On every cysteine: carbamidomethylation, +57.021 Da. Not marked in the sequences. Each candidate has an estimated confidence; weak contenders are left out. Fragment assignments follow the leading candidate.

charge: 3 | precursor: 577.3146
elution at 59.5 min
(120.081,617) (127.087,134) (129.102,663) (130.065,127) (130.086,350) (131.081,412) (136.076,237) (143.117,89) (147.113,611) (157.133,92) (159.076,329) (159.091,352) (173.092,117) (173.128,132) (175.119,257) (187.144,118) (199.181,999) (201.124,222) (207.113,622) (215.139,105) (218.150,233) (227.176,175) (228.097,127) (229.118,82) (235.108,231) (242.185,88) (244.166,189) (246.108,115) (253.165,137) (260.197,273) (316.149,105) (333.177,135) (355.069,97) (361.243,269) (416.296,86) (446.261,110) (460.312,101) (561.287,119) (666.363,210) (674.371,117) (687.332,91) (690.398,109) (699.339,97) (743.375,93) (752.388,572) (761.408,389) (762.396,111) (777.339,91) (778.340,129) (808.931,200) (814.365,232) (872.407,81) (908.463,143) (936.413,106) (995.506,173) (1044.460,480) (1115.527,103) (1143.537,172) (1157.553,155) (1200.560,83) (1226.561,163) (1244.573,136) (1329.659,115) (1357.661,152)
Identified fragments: y1 +K 147.113, y2 +L 260.197, y3 +T 361.243, y4 +V 460.312, y6 +TE 690.398, y12^2+ 666.363, y14^2+ +GD 752.388, y15^2+ +L 808.931, b2 +LL 227.176, y1-H2O 129.102, y1-NH3 130.086, y2-H2O 242.185, y14-H2O^2+ 743.375, a2 199.181
Matches:
* LLGDALRADDTEVTLK	99%
Modifications: none
Precursor error: -2.2 ppm
Matched intensity: 34%
Bond coverage: 8 of 15
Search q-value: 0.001
Protein match: Signal transducer and activator of transcription (DPMN_153371, A0A9D4FPU1)
Taxon: Dreissena polymorpha
Residues whose order the peaks leave open: G3-D4, A5-D10, T11-E12

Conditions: This one is from Dreissena polymorpha. The protein sample was treated with trypsin for digestion. Instrument for these spectra: Q Exactive.